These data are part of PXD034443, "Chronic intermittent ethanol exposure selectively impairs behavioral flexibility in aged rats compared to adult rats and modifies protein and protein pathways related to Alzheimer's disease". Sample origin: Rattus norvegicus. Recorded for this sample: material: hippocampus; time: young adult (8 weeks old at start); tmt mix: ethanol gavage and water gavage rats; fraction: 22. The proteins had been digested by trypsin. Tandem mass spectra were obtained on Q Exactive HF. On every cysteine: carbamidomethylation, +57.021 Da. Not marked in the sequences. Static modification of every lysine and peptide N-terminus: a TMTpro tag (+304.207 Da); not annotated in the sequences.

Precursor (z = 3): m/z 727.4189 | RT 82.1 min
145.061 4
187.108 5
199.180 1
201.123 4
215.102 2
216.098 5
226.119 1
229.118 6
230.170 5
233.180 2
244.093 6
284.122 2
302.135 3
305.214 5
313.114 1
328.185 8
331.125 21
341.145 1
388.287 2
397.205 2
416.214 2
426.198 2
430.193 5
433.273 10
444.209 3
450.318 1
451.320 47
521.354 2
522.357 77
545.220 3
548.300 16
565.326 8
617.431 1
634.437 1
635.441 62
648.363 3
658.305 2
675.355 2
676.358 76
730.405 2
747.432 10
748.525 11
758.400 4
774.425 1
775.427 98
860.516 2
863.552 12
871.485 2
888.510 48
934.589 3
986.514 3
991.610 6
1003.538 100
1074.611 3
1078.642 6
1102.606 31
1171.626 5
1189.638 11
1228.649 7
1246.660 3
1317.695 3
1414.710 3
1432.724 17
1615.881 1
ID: QDQVLDVSGADILAK (firm, 99%)
Mods: only the fixed ones; Monoisotopic mass: 2179.2345 Da; Intensity explained: 94%; Protein match: Monoacylglycerol lipase ABHD6 (Abhd6, Q5XI64); Protein positions: 277-291; Observed mass: 2179.235 Da
Assignments: 145.061: int SG; 187.108: int VS; 201.123: int LD-CO; 215.102: int DV; 216.098: int SGA; 229.118: int LD; 244.093: int DQ; 284.122: int DVS-H2O; 302.135: int DVS; 305.214: whole tag; 328.185: int VLD; 331.125: int SGAD; 433.273: b1; 451.320: y1; 522.357: y2; 548.300: b2; 617.431: y3-H2O; 635.441: y3; 648.363: a3; 676.358: b3; 747.432: a4; 748.525: y4; 758.400: b4-NH3; 775.427: b4; 860.516: a5; 863.552: y5; 871.485: b5-NH3; 888.510: b5; 934.589: y6; 986.514: b6-NH3; 991.610: y7; 1003.538: b6; 1074.611: a7; 1078.642: y8; 1102.606: b7; 1171.626: b8-H2O; 1189.638: b8; 1228.649: b9-H2O; 1246.660: b9; 1317.695: b10; 1414.710: b11-H2O; 1432.724: b11